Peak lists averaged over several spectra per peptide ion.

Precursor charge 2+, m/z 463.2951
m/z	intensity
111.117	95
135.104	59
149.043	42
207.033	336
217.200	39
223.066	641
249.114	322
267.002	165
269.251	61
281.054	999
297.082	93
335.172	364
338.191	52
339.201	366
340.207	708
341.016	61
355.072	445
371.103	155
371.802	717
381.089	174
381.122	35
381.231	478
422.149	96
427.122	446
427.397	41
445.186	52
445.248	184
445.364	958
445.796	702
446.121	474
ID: VLHLSTKK
How sure: possible
Fragment matches: b7-H2O 2+ at 381.231

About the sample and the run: Taxonomy: Zea mays. Dissociation method: CID.